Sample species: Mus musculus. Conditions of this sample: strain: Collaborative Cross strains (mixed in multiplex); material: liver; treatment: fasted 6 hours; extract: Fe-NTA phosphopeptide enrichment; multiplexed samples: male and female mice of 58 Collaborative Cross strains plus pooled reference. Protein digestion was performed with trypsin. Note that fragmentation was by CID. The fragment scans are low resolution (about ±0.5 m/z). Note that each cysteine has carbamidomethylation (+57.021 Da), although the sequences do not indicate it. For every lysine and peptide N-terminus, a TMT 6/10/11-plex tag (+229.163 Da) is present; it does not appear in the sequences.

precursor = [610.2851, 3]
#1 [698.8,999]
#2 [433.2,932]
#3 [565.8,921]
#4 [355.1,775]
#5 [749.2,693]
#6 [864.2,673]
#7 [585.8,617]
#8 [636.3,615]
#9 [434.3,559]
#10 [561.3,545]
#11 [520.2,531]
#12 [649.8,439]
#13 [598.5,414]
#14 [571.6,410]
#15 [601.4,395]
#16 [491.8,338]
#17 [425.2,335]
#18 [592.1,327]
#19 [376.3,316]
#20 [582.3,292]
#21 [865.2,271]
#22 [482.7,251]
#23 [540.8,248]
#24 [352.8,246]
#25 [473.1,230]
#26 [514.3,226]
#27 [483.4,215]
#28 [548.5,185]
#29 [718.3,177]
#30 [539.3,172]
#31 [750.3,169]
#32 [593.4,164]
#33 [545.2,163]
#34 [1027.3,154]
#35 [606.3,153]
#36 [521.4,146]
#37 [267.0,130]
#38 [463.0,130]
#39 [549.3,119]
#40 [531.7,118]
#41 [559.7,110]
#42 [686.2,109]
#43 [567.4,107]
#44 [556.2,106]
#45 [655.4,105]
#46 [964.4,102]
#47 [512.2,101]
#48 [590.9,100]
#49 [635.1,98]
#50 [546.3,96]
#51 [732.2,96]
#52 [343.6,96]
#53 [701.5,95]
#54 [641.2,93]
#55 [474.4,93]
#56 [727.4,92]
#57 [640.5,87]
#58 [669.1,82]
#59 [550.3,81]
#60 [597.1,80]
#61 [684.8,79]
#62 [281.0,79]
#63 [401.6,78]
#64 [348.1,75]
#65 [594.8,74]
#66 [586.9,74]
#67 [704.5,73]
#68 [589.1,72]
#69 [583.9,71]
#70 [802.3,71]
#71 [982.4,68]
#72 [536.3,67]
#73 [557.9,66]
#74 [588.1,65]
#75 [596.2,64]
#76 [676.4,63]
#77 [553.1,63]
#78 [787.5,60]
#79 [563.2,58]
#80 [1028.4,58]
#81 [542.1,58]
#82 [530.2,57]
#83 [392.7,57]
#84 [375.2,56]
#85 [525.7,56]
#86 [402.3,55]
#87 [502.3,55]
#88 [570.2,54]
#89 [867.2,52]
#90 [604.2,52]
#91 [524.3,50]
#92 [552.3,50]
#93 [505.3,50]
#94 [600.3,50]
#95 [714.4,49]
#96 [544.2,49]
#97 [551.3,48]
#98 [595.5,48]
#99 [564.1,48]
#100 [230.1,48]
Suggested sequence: QDYIDYS(+79.97)DSGK
Confidence: moderate, 80%
Lower-ranked matches: QDYIDYSDS(+79.97)GK (very weak, 20%)
Same sequence; the site is what is uncertain.
Source protein: H/ACA ribonucleoprotein complex subunit DKC1 (Dkc1, Q9ESX5) | Location: 414-424 | Observed mass: 1827.833 Da
Fragment matches (best match):
b9^2 698.8
y2 433.2
b4 749.2
b5 864.2
b3 636.3
y3 520.2
b9-98^2 649.8
y7-98^2 491.8
y1 376.3
b5 iso1 865.2
y7^2 540.8
y5-98^2 352.8
b2 473.1
b6^2 514.3
y6^2 483.4
y8-98^2 or b7-98^2 548.5
b10-18^2 718.3
b4 iso1 750.3
b6 1027.3
b8-98^2 606.3
y3 iso1 521.4
b8^2 655.4
y4 635.1
b4-17 732.2
b10^2 or y10-18^2 727.4
y5^2 401.6
y5 802.3
y7-98 982.4
b6 iso1 1028.4
y3-18 502.3